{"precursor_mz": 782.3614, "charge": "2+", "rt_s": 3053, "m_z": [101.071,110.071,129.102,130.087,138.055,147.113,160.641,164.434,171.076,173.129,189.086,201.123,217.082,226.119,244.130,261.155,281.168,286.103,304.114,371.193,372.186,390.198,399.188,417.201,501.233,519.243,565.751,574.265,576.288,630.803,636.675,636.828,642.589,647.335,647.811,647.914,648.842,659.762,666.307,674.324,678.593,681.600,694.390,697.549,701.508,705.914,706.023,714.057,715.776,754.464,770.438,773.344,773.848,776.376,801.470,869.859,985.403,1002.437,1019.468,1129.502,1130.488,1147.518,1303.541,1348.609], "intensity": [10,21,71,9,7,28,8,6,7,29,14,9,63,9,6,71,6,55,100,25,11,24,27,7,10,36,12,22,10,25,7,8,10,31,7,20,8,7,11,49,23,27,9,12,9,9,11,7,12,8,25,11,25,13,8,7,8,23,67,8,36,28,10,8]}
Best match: TN[Deamidated]SLQNEEKEENK
ID confidence: almost certain
Modified residues: deamidation on N2
Explained intensity: 71%
Organism: Homo sapiens
Peak labels: b3 = 304.114, y1-H2O = 129.102, y2 = 261.155, y8 = 1019.468, b2 = 217.082, b3-H2O = 286.103, y11^2 = 674.324, y9-NH3 = 1130.488, y4 = 519.243, y5 = 647.335, internal SL-CO = 173.129, y9 = 1147.518, y1 = 147.113, b4-H2O = 399.188, prec-NH3^2 = 773.848, y10^2 = 630.803, y3 = 390.198, y8-NH3 = 1002.437, y9^2 = 574.265, a2 = 189.086, y6 = 776.376, y9-NH3^2 = 565.751, y3-H2O = 372.186, imm. Q = 101.071, y4-H2O = 501.233, internal SL = 201.123, y1-NH3 = 130.087, y9-H2O = 1129.502, b4 = 417.201, y2-NH3 = 244.130

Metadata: The sample originates from Homo sapiens. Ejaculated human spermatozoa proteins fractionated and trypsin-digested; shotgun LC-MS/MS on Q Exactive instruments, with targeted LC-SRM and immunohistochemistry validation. The sample: material: ejaculated spermatozoa. Enzyme: trypsin. Fragmentation | HCD.